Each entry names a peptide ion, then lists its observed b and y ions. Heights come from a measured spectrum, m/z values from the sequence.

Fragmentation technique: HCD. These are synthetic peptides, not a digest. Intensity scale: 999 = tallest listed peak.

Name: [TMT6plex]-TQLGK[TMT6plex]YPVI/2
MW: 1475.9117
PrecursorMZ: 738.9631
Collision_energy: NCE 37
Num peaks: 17
231.170 60 y(2)
328.223 110 y(3)
331.218 280 b(1)
459.276 300 b(2)
491.286 50 y(4)
493.824 450 b(5)++
572.361 170 b(3)
575.355 999 b(6)++
623.882 140 b(7)++
629.382 90 b(4)
673.416 470 b(8)++
848.544 40 y(5)
905.566 170 y(6)
986.640 70 b(5)
1018.650 80 y(7)
1146.708 70 y(8)
1149.703 50 b(6)

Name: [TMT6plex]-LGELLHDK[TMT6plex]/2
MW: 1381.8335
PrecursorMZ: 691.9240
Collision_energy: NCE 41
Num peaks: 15
343.254 230 b(1)
376.276 999 y(1)
400.276 140 b(2)
491.303 340 y(2)
504.290 30 b(7)++
529.318 759 b(3)
628.362 470 y(3)
642.402 559 b(4)
741.446 160 y(4)
755.486 420 b(5)
854.530 100 y(5)
892.545 110 b(6)
983.572 20 y(6)
1007.572 240 b(7)
1040.594 170 y(7)

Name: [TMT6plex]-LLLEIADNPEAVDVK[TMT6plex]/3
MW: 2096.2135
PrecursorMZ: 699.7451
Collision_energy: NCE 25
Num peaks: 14
376.276 899 y(1)
456.338 67 b(2)
475.344 533 y(2)
493.790 833 y(7)++
569.422 100 b(3)
590.371 999 y(3)
689.440 599 y(4)
698.465 266 b(4)
760.477 400 y(5)
811.549 400 b(5)
882.586 266 b(6)
986.572 333 y(7)
997.613 400 b(7)
1111.656 932 b(8)

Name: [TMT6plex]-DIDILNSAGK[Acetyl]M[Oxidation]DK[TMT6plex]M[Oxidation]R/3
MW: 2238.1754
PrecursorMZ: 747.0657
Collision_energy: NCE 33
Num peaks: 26
175.119 290 y(1)
322.154 30 y(2)
340.210 999 y(3)++
345.197 470 b(1)
397.723 80 y(4)++
458.281 190 b(2)
471.241 20 y(5)++
573.308 939 b(3)
584.804 40 y(7)++
620.323 40 y(8)++
663.839 40 y(9)++
679.412 40 y(3)
686.392 480 b(4)
777.402 60 y(11)++
794.439 30 y(4)
799.476 240 b(5)
833.945 110 y(12)++
891.458 30 y(13)++
913.519 120 b(6)
948.000 40 y(14)++
959.521 30 b(13)++
1000.551 110 b(7)
1033.039 50 b(14)++
1071.588 50 b(8)
1128.610 50 b(9)
1560.778 10 b(12)

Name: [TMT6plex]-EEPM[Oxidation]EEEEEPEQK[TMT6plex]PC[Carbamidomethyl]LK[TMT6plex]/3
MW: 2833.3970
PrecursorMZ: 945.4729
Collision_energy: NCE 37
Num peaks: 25
359.213 350 b(1)
373.725 20 y(4)++
376.276 250 y(1)
488.255 639 b(2)
489.360 90 y(2)
552.354 150 y(5)++
585.308 60 b(3)
616.383 220 y(6)++
649.390 70 y(3)
729.431 769 y(8)++
732.344 30 b(4)
746.443 999 y(4)
793.952 90 y(9)++
858.474 90 y(10)++
861.386 40 b(5)
922.995 80 y(11)++
987.516 30 y(12)++
1044.988 40 b(13)++
1052.038 30 y(13)++
1103.701 90 y(5)
1174.082 30 y(15)++
1231.760 20 y(6)
1377.557 30 b(9)
1457.855 90 y(8)
1586.898 20 y(9)

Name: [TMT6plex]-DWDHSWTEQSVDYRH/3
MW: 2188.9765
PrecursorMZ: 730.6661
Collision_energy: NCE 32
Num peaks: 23
156.077 949 y(1)
312.178 90 y(2)
345.197 240 b(1)
392.185 639 b(4)++
435.701 899 b(5)++
475.241 999 y(3)
528.740 200 b(6)++
579.264 90 b(7)++
590.268 190 y(4)
643.786 270 b(8)++
646.303 879 b(3)
689.337 150 y(5)
707.815 180 b(9)++
751.331 60 b(10)++
776.369 430 y(6)
783.362 330 b(4)
858.379 90 b(12)++
870.394 310 b(5)
904.427 260 y(7)
1033.470 300 y(8)
1056.474 70 b(6)
1134.517 410 y(9)
1320.597 110 y(10)

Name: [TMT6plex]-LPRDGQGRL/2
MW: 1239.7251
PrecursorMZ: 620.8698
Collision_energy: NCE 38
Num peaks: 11
343.254 370 b(1)
356.221 74 b(4)++
449.746 185 y(8)++
477.272 37 b(7)++
530.305 555 y(5)
555.323 999 b(8)++
596.408 74 b(3)
645.331 74 y(6)
711.435 333 b(4)
898.485 74 y(8)
953.537 37 b(7)

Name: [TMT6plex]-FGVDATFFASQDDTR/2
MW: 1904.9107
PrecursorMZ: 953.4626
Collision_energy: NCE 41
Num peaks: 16
175.119 190 y(1)
276.167 999 y(2)
377.239 140 b(1)
391.194 140 y(3)
434.260 180 b(2)
506.221 20 y(4)
533.328 70 b(3)
648.355 280 b(4)
719.393 70 b(5)
721.311 20 y(6)
792.348 10 y(7)
820.440 90 b(6)
967.509 50 b(7)
1114.577 20 b(8)
1185.614 10 b(9)
1258.570 50 y(11)

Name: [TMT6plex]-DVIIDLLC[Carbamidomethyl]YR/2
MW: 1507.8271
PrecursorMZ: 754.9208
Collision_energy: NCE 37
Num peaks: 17
175.119 330 y(1)
338.182 100 y(2)
345.197 559 b(1)
444.266 440 b(2)
498.213 80 y(3)
557.350 450 b(3)
611.297 80 y(4)
670.434 150 b(4)
724.381 999 y(5)
785.461 969 b(5)
839.408 150 y(6)
898.545 370 b(6)
952.492 230 y(7)
1011.629 170 b(7)
1065.576 240 y(8)
1164.645 300 y(9)
1171.659 50 b(8)

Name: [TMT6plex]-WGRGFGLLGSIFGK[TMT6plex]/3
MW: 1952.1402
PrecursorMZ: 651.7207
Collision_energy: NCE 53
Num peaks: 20
315.190 140 b(3)++
343.700 50 b(4)++
376.276 529 y(1)
416.250 390 b(1)
433.297 999 y(2)
445.745 230 b(6)++
473.271 190 b(2)
502.287 150 b(7)++
558.829 90 b(8)++
580.366 629 y(3)
587.340 350 b(9)++
629.372 70 b(3)
630.856 40 b(10)++
686.394 50 b(4)
693.450 60 y(4)
780.482 50 y(5)
789.443 140 b(13)++
837.503 70 y(6)
890.483 100 b(6)
1003.568 70 b(7)

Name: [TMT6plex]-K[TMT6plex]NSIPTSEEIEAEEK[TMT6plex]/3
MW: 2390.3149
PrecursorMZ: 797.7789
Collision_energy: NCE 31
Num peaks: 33
294.218 25 b(1)++
351.239 25 b(2)++
376.276 250 y(1)
394.755 287 b(3)++
451.297 861 b(4)++
474.266 12 y(6)++
499.824 50 b(5)++
505.318 300 y(2)
550.347 187 b(6)++
587.428 25 b(1)
593.863 125 b(7)++
634.361 337 y(3)
658.385 312 b(8)++
705.398 524 y(4)
722.906 999 b(9)++
745.875 175 y(11)++
779.448 500 b(10)++
788.503 62 b(3)
834.441 549 y(5)
843.969 524 b(11)++
879.488 200 b(12)++
901.587 337 b(4)
944.009 125 b(13)++
947.525 200 y(6)
1008.531 62 b(14)++
1076.567 100 y(7)
1099.688 25 b(6)
1205.610 37 y(8)
1292.642 62 y(9)
1315.762 12 b(8)
1393.690 25 y(10)
1444.805 37 b(9)
1490.742 212 y(11)